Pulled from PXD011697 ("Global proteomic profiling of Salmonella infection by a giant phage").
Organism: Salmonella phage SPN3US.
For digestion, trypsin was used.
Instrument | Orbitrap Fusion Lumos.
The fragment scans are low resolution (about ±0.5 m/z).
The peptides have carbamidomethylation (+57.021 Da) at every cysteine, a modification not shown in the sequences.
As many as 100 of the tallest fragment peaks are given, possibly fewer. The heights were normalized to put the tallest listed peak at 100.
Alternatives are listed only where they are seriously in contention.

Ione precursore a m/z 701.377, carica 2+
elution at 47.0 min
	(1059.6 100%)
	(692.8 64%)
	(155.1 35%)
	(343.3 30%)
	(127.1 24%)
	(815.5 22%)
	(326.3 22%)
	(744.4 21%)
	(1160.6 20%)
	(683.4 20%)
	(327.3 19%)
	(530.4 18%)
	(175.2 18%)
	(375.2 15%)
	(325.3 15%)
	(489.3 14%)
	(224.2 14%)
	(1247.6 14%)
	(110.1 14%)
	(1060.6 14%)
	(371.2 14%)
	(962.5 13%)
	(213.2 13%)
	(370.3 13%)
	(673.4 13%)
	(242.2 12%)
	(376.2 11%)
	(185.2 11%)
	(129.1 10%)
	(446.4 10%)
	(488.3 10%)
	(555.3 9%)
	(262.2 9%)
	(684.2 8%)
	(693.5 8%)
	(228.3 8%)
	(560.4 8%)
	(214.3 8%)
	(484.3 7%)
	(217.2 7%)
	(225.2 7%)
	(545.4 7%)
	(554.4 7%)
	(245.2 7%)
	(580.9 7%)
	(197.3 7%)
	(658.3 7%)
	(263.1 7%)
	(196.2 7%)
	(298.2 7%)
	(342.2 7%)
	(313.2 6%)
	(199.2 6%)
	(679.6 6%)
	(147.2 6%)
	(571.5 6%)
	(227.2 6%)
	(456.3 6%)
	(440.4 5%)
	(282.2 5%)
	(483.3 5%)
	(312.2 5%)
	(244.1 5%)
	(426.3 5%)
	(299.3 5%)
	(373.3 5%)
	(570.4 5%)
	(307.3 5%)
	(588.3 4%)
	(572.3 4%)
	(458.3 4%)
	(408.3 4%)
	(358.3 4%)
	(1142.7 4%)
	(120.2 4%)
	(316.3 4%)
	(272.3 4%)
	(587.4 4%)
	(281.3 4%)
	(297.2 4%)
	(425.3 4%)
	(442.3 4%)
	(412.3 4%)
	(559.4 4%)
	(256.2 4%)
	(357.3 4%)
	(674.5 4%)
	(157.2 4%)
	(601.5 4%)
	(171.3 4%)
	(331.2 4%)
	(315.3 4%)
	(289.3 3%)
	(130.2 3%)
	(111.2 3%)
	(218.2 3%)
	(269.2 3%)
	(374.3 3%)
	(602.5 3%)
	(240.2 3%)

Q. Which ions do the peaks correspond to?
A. y(10) (1059.6), precursor-H2O++ (692.8), b(1) (155.1), b(3) (343.3), a(1) (127.1), y(8) (815.5), b(3)-NH3 (326.3), y(7) (744.4), y(11) (1160.6), y(10)++ (530.4), y(1) (175.2), y(3) (375.2), b(3)-H2O (325.3), b(2)-H2O (224.2), y(12) (1247.6), y(10) 13C (1060.6), y(9) (962.5), y(6) (673.4), b(2) (242.2), y(4) (446.4), y(5) (545.4), y(11)++ (580.9), b(6) (658.3), b(4) (440.4), b(5)-NH3 (570.4), y(3)-NH3 (358.3), y(11)-H2O (1142.7), Imm-F (120.2), b(5) (587.4), a(4) (412.3), a(5) (559.4), y(3)-H2O (357.3), y(6) 13C (674.5), y(1)-H2O (157.2), a(3) (315.3)

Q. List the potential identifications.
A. {"(+26)-KSTPFAAQVAAER": "very likely"}